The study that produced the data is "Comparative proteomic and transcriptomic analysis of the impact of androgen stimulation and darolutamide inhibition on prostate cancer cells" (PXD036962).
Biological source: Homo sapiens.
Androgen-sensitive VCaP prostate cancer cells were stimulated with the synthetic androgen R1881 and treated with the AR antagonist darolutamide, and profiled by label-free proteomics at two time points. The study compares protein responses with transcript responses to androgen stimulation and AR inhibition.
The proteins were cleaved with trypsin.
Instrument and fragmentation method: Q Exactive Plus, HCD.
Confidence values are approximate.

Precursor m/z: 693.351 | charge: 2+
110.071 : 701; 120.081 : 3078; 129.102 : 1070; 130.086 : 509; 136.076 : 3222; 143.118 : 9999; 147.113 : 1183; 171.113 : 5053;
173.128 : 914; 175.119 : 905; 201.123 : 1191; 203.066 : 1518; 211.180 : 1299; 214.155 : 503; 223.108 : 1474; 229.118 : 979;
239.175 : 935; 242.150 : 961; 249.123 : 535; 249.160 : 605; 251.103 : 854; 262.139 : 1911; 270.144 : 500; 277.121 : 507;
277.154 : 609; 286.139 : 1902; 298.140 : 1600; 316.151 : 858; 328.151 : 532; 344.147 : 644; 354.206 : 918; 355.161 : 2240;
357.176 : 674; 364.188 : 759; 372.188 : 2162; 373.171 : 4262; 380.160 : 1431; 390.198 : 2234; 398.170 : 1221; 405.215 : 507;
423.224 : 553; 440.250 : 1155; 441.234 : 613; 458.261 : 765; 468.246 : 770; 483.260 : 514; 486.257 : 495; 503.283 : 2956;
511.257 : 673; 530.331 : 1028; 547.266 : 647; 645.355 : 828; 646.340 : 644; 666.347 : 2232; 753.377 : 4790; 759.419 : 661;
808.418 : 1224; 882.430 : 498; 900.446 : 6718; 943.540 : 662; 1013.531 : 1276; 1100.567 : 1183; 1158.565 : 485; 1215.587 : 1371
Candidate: GLDSLFSYLQDK
Estimated probability: 0.99
Elemental formula: C63H96N14O21 | Calculated monoisotopic mass: 1384.6874 Da | Matched intensity: 83% | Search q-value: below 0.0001 | Source protein: Chromodomain Y-like protein 2 (CDYL2, Q8N8U2) | Location: 491-502 | Taxon: Homo sapiens | Neutral mass: 1384.687 Da | Stretches of unproven order: G1-L2
Ions assigned:
ion	m/z
y1	147.113
y2	262.139
y3	390.198
y4	503.283
y5	666.347
y6	753.377
y7	900.446
y8	1013.531
y9	1100.567
y10	1215.587
b2	171.113
b3	286.139
b4	373.171
b5	486.257
y1-H2O	129.102
y1-NH3	130.086
y3-H2O	372.188
y7-H2O	882.430
b4-H2O	355.161
b5-H2O	468.246
a2	143.118
a5	458.261
int. SL-CO	173.128
int. SL	201.123
int. DS	203.066
int. LQ-CO	214.155
int. SY-CO	223.108
int. LD	229.118
int. LQ	242.150
int. YL-CO	249.160
int. SY	251.103
int. YL	277.154
int. LDS-H2O	298.140
int. LDS	316.151
int. LQD	357.176
int. SYL	364.188
int. FSY-H2O	380.160
int. FSY	398.170
int. YLQ	405.215
int. LFSY	511.257
F immonium	120.081
Y immonium	136.076